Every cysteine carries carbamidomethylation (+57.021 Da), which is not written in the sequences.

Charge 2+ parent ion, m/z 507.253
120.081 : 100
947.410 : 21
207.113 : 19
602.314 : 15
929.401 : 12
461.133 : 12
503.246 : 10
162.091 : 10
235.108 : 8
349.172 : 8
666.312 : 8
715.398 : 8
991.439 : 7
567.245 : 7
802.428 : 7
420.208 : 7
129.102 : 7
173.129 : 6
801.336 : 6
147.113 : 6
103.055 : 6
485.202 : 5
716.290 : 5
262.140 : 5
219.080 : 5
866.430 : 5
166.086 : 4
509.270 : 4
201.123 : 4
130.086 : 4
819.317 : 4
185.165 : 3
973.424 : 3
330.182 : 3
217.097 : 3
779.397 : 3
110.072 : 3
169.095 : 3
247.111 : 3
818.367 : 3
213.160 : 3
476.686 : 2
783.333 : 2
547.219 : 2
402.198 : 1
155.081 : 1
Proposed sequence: FSIVM[Oxidation]ASDK
Confidence: confident, 99%
Other possibilities: none found
Modifications: oxidation on M5
Intensity explained: 69%
Backbone bonds with an ion: 8 of 8
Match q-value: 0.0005
Observed mass: 1012.491 Da
Peptide ends: one end was not made by the enzyme
Order taken from the database: none
Peak identities: y1 = 147.113, y2 = 262.140, y3 = 349.172, y4 = 420.208, y5 = 567.245, y6 = 666.312, y7 = 779.397, y8 = 866.430, b2 = 235.108, y1-H2O = 129.102, y1-NH3 = 130.086, y4-H2O = 402.198, y5-CH4SO = 503.246, y6-CH4SO = 602.314, y7-CH4SO = 715.398, y8-CH4SO = 802.428, b2-H2O = 217.097, b3-H2O = 330.182, a2 = 207.113, internal SI-CO = 173.129, internal IV-CO = 185.165, internal SI = 201.123, internal IV = 213.160, internal M[Oxidation]A = 219.080, internal VM[Oxidation] = 247.111, imm F = 120.081

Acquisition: Biological source: Rattus norvegicus. Sample details: method: nanoLC-MS/MS, data-dependent acquisition, label-free. Proteolytic enzyme: trypsin.